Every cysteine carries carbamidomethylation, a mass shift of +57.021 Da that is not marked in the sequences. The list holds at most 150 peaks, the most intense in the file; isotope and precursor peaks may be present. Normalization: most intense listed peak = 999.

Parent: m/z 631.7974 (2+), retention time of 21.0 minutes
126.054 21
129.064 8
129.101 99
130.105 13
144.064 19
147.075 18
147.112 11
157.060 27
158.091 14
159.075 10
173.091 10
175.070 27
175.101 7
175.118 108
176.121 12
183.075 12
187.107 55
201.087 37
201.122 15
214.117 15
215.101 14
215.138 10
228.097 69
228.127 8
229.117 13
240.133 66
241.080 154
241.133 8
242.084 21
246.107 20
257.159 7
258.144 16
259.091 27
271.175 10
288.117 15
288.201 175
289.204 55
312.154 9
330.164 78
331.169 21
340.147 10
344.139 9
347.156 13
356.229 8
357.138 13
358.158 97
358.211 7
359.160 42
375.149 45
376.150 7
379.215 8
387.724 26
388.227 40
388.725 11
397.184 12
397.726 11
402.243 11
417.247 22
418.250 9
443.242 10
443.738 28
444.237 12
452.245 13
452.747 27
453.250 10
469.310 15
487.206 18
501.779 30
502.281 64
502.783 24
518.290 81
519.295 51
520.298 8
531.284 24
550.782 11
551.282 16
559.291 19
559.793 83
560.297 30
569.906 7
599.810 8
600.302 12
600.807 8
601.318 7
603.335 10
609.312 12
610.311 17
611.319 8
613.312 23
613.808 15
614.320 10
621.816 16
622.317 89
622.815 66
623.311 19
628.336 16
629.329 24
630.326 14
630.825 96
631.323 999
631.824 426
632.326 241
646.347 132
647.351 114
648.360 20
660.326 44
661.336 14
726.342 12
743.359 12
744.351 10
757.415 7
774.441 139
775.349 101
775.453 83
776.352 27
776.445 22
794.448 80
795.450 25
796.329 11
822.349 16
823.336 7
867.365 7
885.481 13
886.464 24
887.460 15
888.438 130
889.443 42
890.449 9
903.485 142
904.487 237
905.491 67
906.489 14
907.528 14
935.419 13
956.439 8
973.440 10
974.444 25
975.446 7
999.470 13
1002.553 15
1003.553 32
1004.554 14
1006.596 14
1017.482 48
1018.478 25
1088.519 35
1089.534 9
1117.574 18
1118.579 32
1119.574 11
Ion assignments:
y1 175.118
y2 288.201
y3 402.243
y4 531.284
y5 660.326
y6 775.349
y7 888.438
y8 1017.482
y9 1088.519
b2 175.070
b3 246.107
b4 375.149
y1-NH3 158.091
y2-NH3 271.175
y8-H2O 999.470
b2-H2O 157.060
b3-H2O 228.097
b4-H2O 357.138
a2 147.075
a4 347.156
internal SAE 288.117
internal EID-H2O 340.147
internal EID 358.158
y1 M+1 176.121
y2 M+1 289.204
internal EID M+1 359.160
b4 M+1 376.150
y6 M+1 776.352
y7 M+1 889.443
y7 M+2 890.449
y8 M+1 1018.478
Sequence: SSAEIDEENLR
Match confidence: very high
Mods: none
Formula: C50H83N15O23
Explained intensity: 20%
Bond coverage: 9 of 10
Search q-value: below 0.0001
From protein: Ataxin-3 homolog (atx-3, O17850)

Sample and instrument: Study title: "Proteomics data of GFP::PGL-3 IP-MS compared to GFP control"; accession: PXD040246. The sample under study is from Caenorhabditis elegans. Sample conditions: material: embryos; treatment: heat stress (26 °C); extract: GFP-Trap immunoprecipitation. Peptides were generated by digestion with trypsin. Setup: Orbitrap Exploris 480, HCD.